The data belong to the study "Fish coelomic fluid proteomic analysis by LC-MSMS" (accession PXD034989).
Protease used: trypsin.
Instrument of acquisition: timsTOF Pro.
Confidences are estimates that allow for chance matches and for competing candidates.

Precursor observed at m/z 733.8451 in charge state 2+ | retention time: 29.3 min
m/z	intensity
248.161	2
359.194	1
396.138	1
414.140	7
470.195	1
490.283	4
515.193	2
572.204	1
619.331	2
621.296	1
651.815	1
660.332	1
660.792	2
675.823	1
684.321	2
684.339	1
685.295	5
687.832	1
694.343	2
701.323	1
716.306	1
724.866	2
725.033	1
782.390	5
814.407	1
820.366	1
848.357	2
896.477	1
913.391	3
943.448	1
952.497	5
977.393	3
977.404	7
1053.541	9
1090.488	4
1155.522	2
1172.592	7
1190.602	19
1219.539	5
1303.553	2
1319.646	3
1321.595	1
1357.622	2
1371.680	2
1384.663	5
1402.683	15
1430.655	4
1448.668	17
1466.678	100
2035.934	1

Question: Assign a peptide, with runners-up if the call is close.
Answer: M[Oxidation]EHTGLYELETK
Posterior probability: 0.99

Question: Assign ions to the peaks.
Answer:
parent: 1466.678
y(10): 1190.602
y(9): 1053.541
y(10)-H2O: 1172.592
b(3): 414.140
b(8): 977.404
y(6): 782.390
y(8): 952.497
b(6): 685.295
b(10): 1219.539
y(4): 490.283
b(9): 1090.488
y(11): 1319.646
y(5): 619.331
b(10)-CH4SO: 1155.522
y(2): 248.161
b(7): 848.357
b(11)++: 660.792
b(4): 515.193
y(11)++: 660.332
y(11)-NH3++: 651.815
a(7): 820.366
b(3)-H2O: 396.138
b(6)-CH4SO: 621.296
y(3)-H2O: 359.194
b(5): 572.204